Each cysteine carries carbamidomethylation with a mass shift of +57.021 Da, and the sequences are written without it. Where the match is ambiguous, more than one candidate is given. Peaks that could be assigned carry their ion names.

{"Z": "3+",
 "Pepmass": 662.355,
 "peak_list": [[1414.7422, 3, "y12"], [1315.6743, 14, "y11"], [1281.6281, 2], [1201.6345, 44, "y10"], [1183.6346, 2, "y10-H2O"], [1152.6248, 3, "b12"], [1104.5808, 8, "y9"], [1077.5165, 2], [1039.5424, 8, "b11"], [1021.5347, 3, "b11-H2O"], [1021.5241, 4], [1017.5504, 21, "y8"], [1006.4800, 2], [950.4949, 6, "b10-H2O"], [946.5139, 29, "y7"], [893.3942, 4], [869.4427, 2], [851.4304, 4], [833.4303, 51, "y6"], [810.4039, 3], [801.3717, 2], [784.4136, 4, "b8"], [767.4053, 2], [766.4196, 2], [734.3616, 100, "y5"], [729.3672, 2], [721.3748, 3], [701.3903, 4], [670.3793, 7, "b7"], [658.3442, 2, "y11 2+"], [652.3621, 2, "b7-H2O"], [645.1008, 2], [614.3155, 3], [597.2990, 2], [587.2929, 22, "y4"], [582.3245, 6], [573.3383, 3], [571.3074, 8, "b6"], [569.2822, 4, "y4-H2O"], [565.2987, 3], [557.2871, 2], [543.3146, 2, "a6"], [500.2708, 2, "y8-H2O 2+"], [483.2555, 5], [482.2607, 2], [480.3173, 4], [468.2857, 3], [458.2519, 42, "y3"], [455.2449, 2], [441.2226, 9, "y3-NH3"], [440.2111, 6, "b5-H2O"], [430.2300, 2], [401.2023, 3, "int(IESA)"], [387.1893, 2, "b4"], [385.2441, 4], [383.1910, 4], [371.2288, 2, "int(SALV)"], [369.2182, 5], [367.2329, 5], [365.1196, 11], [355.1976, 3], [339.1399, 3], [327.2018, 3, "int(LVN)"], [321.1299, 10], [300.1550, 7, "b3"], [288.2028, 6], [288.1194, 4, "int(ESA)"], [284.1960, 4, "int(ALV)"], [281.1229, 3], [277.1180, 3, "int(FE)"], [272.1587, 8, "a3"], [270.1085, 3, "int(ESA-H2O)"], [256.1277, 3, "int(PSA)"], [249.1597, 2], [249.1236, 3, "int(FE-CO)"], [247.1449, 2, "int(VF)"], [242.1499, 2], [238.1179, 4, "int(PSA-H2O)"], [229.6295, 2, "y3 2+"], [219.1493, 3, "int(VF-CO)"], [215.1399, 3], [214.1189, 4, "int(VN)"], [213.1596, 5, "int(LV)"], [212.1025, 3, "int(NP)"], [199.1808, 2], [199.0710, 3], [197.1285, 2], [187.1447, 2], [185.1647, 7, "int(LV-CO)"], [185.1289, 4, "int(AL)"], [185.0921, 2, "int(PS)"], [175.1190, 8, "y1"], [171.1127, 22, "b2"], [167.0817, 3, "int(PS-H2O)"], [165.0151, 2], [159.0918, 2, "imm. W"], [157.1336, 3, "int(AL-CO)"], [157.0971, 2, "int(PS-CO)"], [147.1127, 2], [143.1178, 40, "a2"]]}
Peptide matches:
#1 GIESALVNPSALVFEPWR, 99%
Modifications: none; Calculated mass: 1984.0418 Da; Share of listed intensity explained: 79%; Bonds covered: 14 of 17; Measured neutral mass: 1984.043 Da

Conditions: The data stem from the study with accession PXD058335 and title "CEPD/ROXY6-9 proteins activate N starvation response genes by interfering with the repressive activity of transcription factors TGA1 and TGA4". Derived from Arabidopsis thaliana. Proximity labeling (TurboID) was used to identify proteins near the glutaredoxin-like protein ROXY9/CEPD in Arabidopsis roots, to understand how CEPDs activate nitrogen starvation response genes through TGA1/TGA4 transcription factors. Roots from UBQ10:HA2-TurboID-ROXY9 lines (cepd quadruple mutant background) and a UBQ10:HA2-TurboID control line, grown under full-nutrition or full-to-low nitrogen transfer regimes, were biotin-labeled in 4 independent experiments. Proteins were digested with trypsin. Source instrument: Q Exactive HF. Fragments with a clear isotope pattern were recalculated as singly charged ions.